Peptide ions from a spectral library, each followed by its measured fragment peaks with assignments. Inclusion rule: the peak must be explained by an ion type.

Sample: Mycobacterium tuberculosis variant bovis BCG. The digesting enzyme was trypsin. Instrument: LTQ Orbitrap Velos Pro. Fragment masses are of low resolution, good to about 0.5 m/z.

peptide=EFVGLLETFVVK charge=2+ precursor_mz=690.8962
mass=246.14; ab=4; id=y2 / mass=249.09; ab=6; id=a2 / mass=277.06; ab=7; id=b2 / mass=345.23; ab=5; id=y3 / mass=358.11; ab=10; id=b3-H2O / mass=415.19; ab=27; id=b4-H2O
mass=492.35; ab=13; id=y4 / mass=518.29; ab=6; id=a5 / mass=528.26; ab=33; id=b5-H2O / mass=546.27; ab=15; id=b5 / mass=552.99; ab=19; id=y10++ / mass=593.40; ab=18; id=y5
mass=594.44; ab=4; id=y5 M+1 / mass=641.38; ab=15; id=b6-H2O / mass=659.41; ab=14; id=b6 / mass=722.42; ab=59; id=y6 / mass=723.43; ab=13; id=y6 M+1 / mass=770.39; ab=4; id=b7-H2O
mass=788.46; ab=6; id=b7 / mass=817.52; ab=4; id=y7-H2O / mass=835.51; ab=100; id=y7 / mass=836.50; ab=28; id=y7 M+1 / mass=871.50; ab=5; id=b8-H2O / mass=889.48; ab=5; id=b8
mass=948.59; ab=10; id=y8 / mass=1005.62; ab=46; id=y9 / mass=1006.62; ab=13; id=y9 M+1 / mass=1104.67; ab=19; id=y10 / mass=1105.70; ab=10; id=y10 M+1 / mass=1117.61; ab=5; id=b10-H2O
mass=1135.59; ab=4; id=b10 / mass=1216.71; ab=5; id=b11-H2O / mass=1234.67; ab=6; id=b11 / mass=1235.71; ab=4; id=b11 M+1
Chance of being right: 99%

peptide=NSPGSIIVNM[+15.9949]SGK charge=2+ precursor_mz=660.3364
mass=528.30; ab=3; id=a6 / mass=538.26; ab=4; id=b6-H2O / mass=552.22; ab=7; id=y5 / mass=553.34; ab=3; id=y5 M+1 / mass=556.30; ab=2; id=b6 / mass=559.94; ab=100; id=y11++
mass=603.38; ab=6; id=y12++ / mass=751.45; ab=2; id=b8-NH3 / mass=764.47; ab=11; id=y7 / mass=765.45; ab=3; id=y7 M+1 / mass=877.52; ab=3; id=y8 / mass=1118.57; ab=11; id=y11
mass=1119.57; ab=5; id=y11 M+1
Chance of being right: 99%

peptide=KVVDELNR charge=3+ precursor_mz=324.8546
mass=175.12; ab=4; id=y1 / mass=201.52; ab=11; id=y3++ / mass=228.23; ab=5; id=b2 / mass=266.22; ab=3; id=y4++ / mass=286.16; ab=21; id=b5++ / mass=289.18; ab=100; id=y2
mass=333.71; ab=13; id=b6-H2O++ / mass=342.64; ab=34; id=b6++ / mass=402.26; ab=32; id=y3 / mass=403.29; ab=4; id=y3 M+1 / mass=442.27; ab=11; id=b4 / mass=553.32; ab=3; id=b5-H2O
mass=571.30; ab=47; id=b5 / mass=572.29; ab=7; id=b5 M+1
Chance of being right: 98%